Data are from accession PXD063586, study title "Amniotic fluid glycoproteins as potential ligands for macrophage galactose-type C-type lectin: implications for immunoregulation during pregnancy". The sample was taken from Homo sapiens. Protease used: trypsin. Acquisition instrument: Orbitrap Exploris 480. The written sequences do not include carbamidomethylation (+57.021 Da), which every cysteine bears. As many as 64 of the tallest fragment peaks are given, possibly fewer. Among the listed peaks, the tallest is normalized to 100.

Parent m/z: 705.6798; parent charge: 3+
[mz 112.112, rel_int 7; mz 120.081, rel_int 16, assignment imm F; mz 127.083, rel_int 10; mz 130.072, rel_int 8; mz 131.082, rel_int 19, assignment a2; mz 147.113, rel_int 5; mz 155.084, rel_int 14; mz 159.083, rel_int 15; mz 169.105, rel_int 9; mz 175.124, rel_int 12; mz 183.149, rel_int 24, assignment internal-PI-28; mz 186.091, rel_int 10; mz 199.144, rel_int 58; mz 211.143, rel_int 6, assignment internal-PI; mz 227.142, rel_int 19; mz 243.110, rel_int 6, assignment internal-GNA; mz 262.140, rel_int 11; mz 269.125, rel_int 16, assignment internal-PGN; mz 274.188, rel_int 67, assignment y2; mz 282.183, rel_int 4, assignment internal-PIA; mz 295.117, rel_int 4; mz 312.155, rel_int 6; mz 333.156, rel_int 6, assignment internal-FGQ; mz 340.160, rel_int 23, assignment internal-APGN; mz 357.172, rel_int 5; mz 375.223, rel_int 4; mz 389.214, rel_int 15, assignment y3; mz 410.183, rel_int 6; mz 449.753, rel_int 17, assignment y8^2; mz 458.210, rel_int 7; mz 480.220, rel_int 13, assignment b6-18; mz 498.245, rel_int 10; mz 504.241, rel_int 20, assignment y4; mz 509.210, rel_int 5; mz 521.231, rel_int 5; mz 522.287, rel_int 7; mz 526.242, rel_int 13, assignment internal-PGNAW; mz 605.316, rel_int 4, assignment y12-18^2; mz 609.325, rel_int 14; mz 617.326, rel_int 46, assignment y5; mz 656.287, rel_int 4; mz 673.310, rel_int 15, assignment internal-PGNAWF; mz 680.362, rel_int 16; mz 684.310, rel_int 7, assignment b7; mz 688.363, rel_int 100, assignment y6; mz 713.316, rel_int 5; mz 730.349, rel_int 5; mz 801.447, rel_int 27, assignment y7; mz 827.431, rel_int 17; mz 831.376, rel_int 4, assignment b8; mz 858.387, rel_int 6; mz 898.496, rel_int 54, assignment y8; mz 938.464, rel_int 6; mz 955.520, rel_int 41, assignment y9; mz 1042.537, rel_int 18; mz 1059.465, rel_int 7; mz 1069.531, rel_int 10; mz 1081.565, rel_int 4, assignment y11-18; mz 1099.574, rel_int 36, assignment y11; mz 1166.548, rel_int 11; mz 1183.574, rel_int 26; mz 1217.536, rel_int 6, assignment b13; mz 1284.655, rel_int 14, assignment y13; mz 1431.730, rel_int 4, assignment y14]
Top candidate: SAPGNAWFGQGSGPIALDDVR
Conf.: 99%
PTMs: none
Molecular formula: C93H139N27O30
Precursor error: -0.3 ppm
Share of listed intensity explained: 62%
Cleavages seen: 11 of 20
Observed mass: 2114.018 Da